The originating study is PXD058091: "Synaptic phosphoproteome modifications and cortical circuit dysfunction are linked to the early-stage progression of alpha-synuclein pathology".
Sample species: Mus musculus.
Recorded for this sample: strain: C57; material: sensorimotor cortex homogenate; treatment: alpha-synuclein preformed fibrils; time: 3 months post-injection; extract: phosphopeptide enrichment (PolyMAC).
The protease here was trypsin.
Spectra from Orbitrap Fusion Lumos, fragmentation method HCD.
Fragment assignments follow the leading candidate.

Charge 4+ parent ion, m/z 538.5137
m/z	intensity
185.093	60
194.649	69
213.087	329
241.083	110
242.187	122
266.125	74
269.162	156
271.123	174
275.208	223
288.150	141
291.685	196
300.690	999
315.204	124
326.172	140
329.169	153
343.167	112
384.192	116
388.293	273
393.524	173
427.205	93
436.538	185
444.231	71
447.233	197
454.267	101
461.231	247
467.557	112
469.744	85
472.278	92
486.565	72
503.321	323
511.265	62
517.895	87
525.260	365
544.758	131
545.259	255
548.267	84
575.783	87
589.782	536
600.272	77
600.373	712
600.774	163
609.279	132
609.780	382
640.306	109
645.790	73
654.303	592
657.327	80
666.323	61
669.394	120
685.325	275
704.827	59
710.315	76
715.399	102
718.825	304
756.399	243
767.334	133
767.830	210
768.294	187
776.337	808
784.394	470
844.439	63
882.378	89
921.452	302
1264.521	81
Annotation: {"185.093": "DP-28 internal", "194.649": "y3^2", "213.087": "DP internal", "242.187": "IK internal", "266.125": "b4-17^2", "271.123": "b2-17", "275.208": "y2", "288.150": "b2", "291.685": "y5-18^2", "300.690": "y5^2", "326.172": "PDI internal", "343.167": "b5^2", "384.192": "b6-17^2", "388.293": "y3", "393.524": "b9^3", "436.538": "b10^3", "454.267": "PDIK internal", "461.231": "b7^2", "503.321": "y4", "517.895": "b12^3", "525.260": "b8^2", "548.267": "b4", "589.782": "b9^2", "600.373": "y5", "645.790": "b10-17^2", "654.303": "b10^2", "657.327": "a5", "685.325": "b5", "710.315": "b11-17^2", "715.399": "y6", "718.825": "b11^2", "756.399": "a6", "767.334": "b12-18^2", "767.830": "b12-17^2", "776.337": "b12^2", "784.394": "b6", "844.439": "y7", "882.378": "b14^2", "921.452": "b7"}
Possible sequences:
- MRPYHVHQEEEDPDIKK (99%)
Molecular formula: C93H143N27O30S; Intensity explained: 75%; Bonds covered: 13 of 16; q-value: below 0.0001; From protein: Ras-specific guanine nucleotide-releasing factor 2 (Rasgrf2, P70392); Stretches of unproven order: M1-R2, P3-Y4